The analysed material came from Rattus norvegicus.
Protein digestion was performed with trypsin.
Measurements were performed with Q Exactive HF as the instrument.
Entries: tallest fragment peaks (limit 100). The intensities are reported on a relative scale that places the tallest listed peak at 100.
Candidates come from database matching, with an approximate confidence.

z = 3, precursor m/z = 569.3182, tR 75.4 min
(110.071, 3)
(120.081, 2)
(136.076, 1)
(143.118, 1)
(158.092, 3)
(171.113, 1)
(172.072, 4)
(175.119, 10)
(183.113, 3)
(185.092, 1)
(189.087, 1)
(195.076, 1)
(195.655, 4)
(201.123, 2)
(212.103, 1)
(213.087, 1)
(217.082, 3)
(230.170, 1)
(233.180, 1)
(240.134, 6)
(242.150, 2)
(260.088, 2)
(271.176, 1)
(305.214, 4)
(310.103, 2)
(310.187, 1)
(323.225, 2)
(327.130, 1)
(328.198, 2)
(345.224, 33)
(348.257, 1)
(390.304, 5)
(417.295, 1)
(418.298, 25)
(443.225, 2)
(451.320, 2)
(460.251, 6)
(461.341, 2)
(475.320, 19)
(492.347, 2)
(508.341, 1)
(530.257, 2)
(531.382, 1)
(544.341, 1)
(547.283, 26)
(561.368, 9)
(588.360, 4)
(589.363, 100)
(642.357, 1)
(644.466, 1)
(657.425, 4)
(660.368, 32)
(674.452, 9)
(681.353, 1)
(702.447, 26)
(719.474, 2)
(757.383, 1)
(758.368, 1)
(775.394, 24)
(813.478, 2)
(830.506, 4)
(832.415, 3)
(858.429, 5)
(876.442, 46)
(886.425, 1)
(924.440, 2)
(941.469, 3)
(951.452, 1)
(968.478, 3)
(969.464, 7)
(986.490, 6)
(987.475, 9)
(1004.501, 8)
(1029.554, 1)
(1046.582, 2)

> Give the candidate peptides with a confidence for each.
1. [+304.2071]-IGNLQTDLSDGLR, near certain, 99%

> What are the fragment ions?
| m/z | ion |
|---|---|
| 143.118 | internal-GL-CO |
| 158.092 | y1-NH3 |
| 171.113 | internal-GL |
| 172.072 | internal-GN |
| 175.119 | y1 |
| 183.113 | internal-LS-H2O |
| 189.087 | internal-TD-CO |
| 201.123 | internal-LS |
| 217.082 | internal-TD |
| 242.150 | internal-LQ |
| 260.088 | internal-SDG |
| 271.176 | y2-NH3 |
| 305.214 | cleaved tag |
| 328.198 | y3-NH3 |
| 345.224 | y3 |
| 390.304 | a1 |
| 418.298 | b1 |
| 443.225 | y4-NH3 |
| 460.251 | y4 |
| 475.320 | b2 |
| 530.257 | y5-NH3 |
| 547.283 | y5 |
| 561.368 | a3 |
| 589.363 | b3 |
| 642.357 | y6-H2O |
| 660.368 | y6 |
| 674.452 | a4 |
| 702.447 | b4 |
| 757.383 | y7-H2O |
| 758.368 | y7-NH3 |
| 775.394 | y7 |
| 813.478 | b5-NH3 |
| 830.506 | b5 |
| 858.429 | y8-H2O |
| 876.442 | y8 |
| 986.490 | y9-H2O |
| 987.475 | y9-NH3 |
| 1004.501 | y9 |
| 1029.554 | b7-NH3 |
| 1046.582 | b7 |